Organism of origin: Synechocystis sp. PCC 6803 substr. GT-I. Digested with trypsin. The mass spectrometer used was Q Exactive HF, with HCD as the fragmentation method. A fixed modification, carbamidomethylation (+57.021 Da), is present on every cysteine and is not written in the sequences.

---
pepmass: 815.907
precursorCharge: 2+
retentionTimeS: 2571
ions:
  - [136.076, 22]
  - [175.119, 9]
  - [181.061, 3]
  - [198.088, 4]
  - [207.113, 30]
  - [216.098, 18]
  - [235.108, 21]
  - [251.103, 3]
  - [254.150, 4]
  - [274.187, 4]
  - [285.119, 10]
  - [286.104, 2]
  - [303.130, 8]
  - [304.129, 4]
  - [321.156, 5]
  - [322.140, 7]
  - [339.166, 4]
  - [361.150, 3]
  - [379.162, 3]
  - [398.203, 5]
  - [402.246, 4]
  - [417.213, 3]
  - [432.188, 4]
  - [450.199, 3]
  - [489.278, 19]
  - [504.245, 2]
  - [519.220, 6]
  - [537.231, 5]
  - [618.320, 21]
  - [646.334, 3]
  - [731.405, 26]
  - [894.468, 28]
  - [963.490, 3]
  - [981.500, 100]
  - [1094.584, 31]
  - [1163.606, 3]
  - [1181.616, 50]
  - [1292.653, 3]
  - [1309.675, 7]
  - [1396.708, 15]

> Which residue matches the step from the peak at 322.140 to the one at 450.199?
Spacing 128.059 -> glutamine (Q), residue mass 128.059.

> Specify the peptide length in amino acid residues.
14 residues.

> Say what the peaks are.
- y1+ +R, 175.119
- y2+ +V, 274.187
- y3+ +Q, 402.246
- y4+ +S, 489.278
- y5+ +E, 618.320
- y6+ +L, 731.405
- y7+ +Y, 894.468
- y8+ +S, 981.500
- y9+ +I, 1094.584
- y10+ +S, 1181.616
- y11+ +Q, 1309.675
- y12+ +S, 1396.708
- b2+ +AY, 235.108
- b3+ +S, 322.140
- b4+ +Q, 450.199
- b5+ +S, 537.231
- y8-H2O+, 963.490
- y10-H2O+, 1163.606
- y11-NH3+, 1292.653
- y11-H2O++, 646.334
- b3-H2O+, 304.129
- b4-H2O+, 432.188
- b5-H2O+, 519.220
- a2+, 207.113
- internal SQ-H2O, 198.088
- internal SQ, 216.098
- internal YS, 251.103
- internal SQS-H2O, 285.119
- internal SQS, 303.130
- internal YSQ-H2O, 361.150
- internal YSQ, 379.162
- Y immonium, 136.076

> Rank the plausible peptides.
1) AYSQSISYLESQVR, probability 0.99

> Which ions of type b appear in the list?
b2, b3, b4 and b5.

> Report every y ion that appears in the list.
y1, y2, y3, y4, y5, y6, y7, y8, y9, y10, y11 and y12.

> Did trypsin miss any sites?
No missed sites.

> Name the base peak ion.
m/z 981.500 is labelled y8+, which refers to the last 8 residues (SYLESQVR), charge 1+.